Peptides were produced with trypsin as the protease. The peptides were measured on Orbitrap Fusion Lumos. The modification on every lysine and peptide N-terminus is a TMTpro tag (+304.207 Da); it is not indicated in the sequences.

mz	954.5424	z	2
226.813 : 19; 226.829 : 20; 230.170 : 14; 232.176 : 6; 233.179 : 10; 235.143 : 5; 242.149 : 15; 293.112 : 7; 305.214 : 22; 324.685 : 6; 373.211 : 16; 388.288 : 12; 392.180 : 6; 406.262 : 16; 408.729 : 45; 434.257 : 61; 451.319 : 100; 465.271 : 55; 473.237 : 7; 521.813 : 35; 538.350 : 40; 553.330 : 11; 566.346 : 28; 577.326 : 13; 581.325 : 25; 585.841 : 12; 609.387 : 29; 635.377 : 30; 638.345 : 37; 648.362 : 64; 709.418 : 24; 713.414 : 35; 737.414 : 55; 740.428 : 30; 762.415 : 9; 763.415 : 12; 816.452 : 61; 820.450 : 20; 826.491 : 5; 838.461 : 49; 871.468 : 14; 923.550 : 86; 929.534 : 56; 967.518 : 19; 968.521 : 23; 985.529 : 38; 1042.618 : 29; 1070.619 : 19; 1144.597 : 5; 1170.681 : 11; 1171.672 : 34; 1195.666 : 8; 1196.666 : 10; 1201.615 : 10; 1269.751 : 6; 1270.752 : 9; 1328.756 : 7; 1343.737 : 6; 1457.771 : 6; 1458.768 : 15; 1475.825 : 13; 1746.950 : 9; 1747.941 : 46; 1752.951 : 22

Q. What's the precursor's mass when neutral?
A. The calculation (m/z − 1.00728) × 2 returns 1907.070 Da.

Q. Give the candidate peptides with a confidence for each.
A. EFGVTFPLFDK
Confidence in the match: 99%

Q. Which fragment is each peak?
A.
* 451.319 = y1
* 566.346 = y2
* 713.414 = y3
* 826.491 = y4
* 923.550 = y5
* 1070.619 = y6
* 1171.672 = y7
* 434.257 = b1
* 581.325 = b2
* 638.345 = b3
* 737.414 = b4
* 838.461 = b5
* 985.529 = b6
* 1195.666 = b8
* 1457.771 = b10
* 577.326 = y7-H2O^2
* 820.450 = b5-H2O
* 967.518 = b6-H2O
* 406.262 = a1
* 553.330 = a2
* 709.418 = a4
* 473.237 = internal PLFD
* 305.214 = tag ion
* 968.521 = b6-H2O isotope
* 1196.666 = b8 isotope
Probably co-isolated: TGNAPAILQVYEVGTATMMASK [z=3] - y2 538.350, y3 609.387, b4 648.362, y4 740.428, b6 816.452, y5 871.468, b7 929.534, b8 1042.618, y8 1144.597, b9 1170.681, y9 1201.615, b10 1269.751